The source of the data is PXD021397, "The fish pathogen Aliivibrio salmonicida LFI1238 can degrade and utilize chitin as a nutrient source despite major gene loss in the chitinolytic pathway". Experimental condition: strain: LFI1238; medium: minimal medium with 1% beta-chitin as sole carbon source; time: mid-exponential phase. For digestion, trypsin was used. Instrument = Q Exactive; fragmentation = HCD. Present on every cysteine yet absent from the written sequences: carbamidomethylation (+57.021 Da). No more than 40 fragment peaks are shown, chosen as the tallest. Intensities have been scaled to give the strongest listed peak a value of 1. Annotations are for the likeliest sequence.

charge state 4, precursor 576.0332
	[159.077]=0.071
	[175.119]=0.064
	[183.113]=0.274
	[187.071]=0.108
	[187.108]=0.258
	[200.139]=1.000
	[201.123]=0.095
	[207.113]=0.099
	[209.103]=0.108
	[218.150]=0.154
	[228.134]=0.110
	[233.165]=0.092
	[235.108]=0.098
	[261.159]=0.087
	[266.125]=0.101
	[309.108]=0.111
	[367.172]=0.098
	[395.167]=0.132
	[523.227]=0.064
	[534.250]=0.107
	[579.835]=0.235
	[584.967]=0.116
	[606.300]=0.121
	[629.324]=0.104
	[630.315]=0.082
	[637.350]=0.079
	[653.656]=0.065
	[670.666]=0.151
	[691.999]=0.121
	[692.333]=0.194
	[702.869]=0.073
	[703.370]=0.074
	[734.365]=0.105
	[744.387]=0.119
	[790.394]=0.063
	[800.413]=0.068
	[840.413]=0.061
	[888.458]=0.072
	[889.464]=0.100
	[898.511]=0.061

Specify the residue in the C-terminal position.
Lysine, K.

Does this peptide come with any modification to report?
Yes. Modification entry: oxidation on M8.

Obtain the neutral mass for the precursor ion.
M = (m/z − 1.00728) × 4 = 2300.104 Da.

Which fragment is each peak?
159.077 (int. DA-28) | 187.071 (int. DA) | 200.139 (a2) | 201.123 (y2-17) | 209.103 (int. AH) | 218.150 (y2) | 228.134 (b2) | 233.165 (int. FL-28) | 261.159 (int. FL) | 266.125 (int. HQ) | 395.167 (int. DAAH) | 579.835 (y10^2) | 606.300 (y15^3) | 629.324 (y6) | 637.350 (y11^2) | 653.656 (y17^3) | 691.999 (y18^3) | 692.333 (y18^3 M+1) | 702.869 (y12^2) | 703.370 (y12^2 M+1) | 840.413 (y14^2) | 898.511 (y8)

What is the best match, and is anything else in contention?
NIDAAHQM[Oxidation]MDFLLRPENAAK
Posterior probability: 90%
Other candidates: NIDAAHQMM[Oxidation]DFLLRPENAAK (confidence 10%)
Same sequence; the site is what is uncertain.